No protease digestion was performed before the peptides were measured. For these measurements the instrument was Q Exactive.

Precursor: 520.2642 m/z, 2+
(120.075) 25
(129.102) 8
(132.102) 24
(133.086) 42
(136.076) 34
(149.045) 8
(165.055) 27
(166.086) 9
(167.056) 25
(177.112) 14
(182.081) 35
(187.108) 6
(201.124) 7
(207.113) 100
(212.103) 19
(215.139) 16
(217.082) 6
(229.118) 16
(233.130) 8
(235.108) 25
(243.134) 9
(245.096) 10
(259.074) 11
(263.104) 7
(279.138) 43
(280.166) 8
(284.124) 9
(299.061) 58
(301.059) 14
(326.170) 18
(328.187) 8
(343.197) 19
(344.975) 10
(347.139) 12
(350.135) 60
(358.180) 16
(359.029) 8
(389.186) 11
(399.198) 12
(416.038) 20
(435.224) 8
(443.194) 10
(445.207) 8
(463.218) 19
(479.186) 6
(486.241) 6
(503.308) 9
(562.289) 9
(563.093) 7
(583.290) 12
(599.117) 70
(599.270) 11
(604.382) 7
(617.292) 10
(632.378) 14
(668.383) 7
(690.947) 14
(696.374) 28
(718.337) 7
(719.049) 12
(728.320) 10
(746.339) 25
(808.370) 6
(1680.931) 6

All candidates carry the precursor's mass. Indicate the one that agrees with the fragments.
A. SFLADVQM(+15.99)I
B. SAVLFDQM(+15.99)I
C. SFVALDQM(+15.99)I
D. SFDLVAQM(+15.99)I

The peptide is SFDLVAQM(+15.99)I (D).

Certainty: 0.99
Peak annotations: {"132.102": "y1", "207.113": "a2", "215.139": "y2-CH4SO", "235.108": "b2", "279.138": "y2", "328.187": "int DLV", "347.139": "int AQM(+15.99)", "350.135": "b3", "389.186": "y3-H2O", "435.224": "a4", "445.207": "b4-H2O", "463.218": "b4", "562.289": "b5"}
Probably mixed in: M(+15.99)PLPAGLPNL/2 at m/z 519.79, with b2 245.096, y3 343.197, b3 358.180, b6 583.290, b7 696.374